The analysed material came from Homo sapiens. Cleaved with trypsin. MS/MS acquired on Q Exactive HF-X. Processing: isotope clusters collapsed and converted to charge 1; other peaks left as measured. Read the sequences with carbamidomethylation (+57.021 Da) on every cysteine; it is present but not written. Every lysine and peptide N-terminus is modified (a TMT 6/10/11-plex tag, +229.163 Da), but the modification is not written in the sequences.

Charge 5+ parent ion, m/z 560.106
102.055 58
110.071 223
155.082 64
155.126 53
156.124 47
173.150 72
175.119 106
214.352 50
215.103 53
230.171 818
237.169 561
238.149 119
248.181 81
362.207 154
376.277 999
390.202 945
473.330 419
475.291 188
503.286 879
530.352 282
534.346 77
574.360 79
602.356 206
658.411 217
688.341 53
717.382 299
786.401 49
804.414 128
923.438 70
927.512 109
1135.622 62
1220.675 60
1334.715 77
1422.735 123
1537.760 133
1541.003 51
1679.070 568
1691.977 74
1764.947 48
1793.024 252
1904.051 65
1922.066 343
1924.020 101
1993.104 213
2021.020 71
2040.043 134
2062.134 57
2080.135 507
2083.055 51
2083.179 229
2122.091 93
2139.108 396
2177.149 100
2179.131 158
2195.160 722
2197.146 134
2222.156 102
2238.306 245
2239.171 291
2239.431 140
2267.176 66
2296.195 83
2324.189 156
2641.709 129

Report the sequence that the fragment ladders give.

The precursor m/z of 560.106 at charge 5+ translates to a neutral mass of 2795.494 Da.

Stepping through the y ions from the C-terminus, beginning from water plus a proton (19.018):
y1 376.277: +357.259 = K(+229.16)
y2 473.330: +97.053 = P
y3 530.352: +57.022 = G
y ion 658.411: +128.059 = a gap, perhaps Q, or A + G
y ion 927.512: +269.101 = an open gap
y ion 1220.675: +293.163 = a gap, perhaps H + R
y ion 1334.715: +114.040 = N
y ion 1691.977: +357.262 = K(+229.16)
y ion 1793.024: +101.047 = T
y ion 1922.066: +129.042 = E
y ion 1993.104: +71.038 = A
y ion 2080.135: +87.031 = S
y ion 2195.160: +115.025 = D
Interval from the last y ion to the full peptide (MH+): 601.34 = possibly W + W, after taking off the terminal +229.16

With a proton (1.007) as the starting point, the b ladder from the N-terminus reads:
b1 390.202: +389.195 = C(+57.02) with the terminal +229.16
b2 503.286: +113.084 = L/I
b3 602.356: +99.070 = V
b4 717.382: +115.026 = D
b5 804.414: +87.032 = S
b ion 2139.108: +1334.694 = an open gap
b ion 2267.176: +128.068 = a gap, perhaps Q, or A + G
b ion 2324.189: +57.013 = G
Interval from the last b ion to the full peptide (MH+ less H2O): 454.30 = a gap, perhaps K(+229.16) + P

That gives CLVDSAETKN<293.163><269.101><128.068>GPK; these steps do not settle the rest. I and L are not distinguished.

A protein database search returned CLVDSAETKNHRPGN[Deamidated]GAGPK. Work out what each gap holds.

293.163 = HR (calculated 293.160)
269.101 = PGN[Deamidated] (calculated 269.101)
128.068 = GA (calculated 128.059)
The peptide's calculated mass is 2795.496 Da.

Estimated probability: 95%
Ion assignments:
- 376.277: y1 +K
- 473.330: y2 +P
- 237.169: y2²⁺
- 530.352: y3 +G
- 658.411: y5 +GA
- 927.512: y8 +PGN[Deamidated]
- 1220.675: y10 +HR
- 1334.715: y11 +N
- 1691.977: y12 +K
- 1793.024: y13 +T
- 1922.066: y14 +E
- 1993.104: y15 +A
- 2080.135: y16 +S
- 2195.160: y17 +D
- 390.202: b1 +C
- 503.286: b2 +L
- 602.356: b3 +V
- 717.382: b4 +D
- 804.414: b5 +S
- 2139.108: b15
- 2267.176: b17 +GA
- 2324.189: b18 +G
- 1904.051: y14-H2O
- 2062.134: y16-H2O
- 2177.149: y17-H2O
- 786.401: b5-H2O
- 2122.091: b15-NH3
- 362.207: a1
- 475.291: a2
- 574.360: a3
- 2239.171: a17
- 2296.195: a18
- 155.082: int. PG
- 215.103: int. VD
- 102.055: immonium E
- 110.071: immonium H
- 230.171: whole tag